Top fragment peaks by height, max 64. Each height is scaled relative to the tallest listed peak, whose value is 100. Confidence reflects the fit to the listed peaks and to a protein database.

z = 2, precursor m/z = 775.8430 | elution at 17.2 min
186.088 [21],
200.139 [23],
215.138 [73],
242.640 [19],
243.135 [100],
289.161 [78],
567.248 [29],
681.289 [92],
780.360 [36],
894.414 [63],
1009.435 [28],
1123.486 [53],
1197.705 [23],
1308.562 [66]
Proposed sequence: IEANNDNVNYDNR
Assignment confidence: 0.99
Close rivals: none in contention
Modified residues: none
Share of listed intensity explained: 91%
Cleavages seen: 8 of 12
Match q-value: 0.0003
Observed mass: 1549.671 Da
Matched peaks: 186.09 = internal-AN, 215.14 = a2, 243.14 = b2, 289.16 = y2, 567.25 = y4, 681.29 = y5, 780.36 = y6, 894.41 = y7, 1009.44 = y8, 1123.49 = y9, 1308.56 = y11

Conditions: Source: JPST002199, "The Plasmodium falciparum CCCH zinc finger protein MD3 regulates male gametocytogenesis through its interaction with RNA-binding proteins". Conditions of this sample: organism: Plasmodium falciparum. Enzyme used for proteolysis: trypsin. The fragmentation method was HCD.